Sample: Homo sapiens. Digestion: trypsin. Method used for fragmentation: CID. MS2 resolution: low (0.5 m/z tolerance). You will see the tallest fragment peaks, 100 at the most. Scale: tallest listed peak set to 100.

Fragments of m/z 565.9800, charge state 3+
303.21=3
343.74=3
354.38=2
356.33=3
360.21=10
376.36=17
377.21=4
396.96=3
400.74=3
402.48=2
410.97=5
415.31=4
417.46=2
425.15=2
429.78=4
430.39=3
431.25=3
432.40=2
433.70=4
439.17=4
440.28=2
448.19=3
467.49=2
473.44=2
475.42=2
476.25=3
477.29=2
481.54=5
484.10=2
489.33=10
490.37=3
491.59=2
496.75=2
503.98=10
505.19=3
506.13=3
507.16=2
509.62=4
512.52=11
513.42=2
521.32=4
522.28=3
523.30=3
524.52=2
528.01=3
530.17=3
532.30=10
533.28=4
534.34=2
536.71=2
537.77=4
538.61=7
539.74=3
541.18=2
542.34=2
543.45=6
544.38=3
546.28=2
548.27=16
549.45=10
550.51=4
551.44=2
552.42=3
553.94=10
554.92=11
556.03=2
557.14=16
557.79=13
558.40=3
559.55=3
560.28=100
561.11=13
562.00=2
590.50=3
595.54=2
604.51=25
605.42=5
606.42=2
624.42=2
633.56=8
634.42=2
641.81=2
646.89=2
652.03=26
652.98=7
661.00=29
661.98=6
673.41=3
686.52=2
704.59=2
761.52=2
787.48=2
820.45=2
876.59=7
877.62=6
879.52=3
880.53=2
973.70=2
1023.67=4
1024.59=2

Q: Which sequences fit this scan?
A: [TMT6plex]-LVEFSAFLEQQR
Probability correct: 0.99

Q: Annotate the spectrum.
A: y4 (560.28), y4 13C (561.11), b7(2+) (512.52), b6 (876.59), b7 (1023.67), y3 (431.25), y5 (673.41), y2 (303.21), y6 (820.45), b7 13C (1024.59)

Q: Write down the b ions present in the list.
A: b6 and b7.

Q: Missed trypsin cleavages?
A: Zero.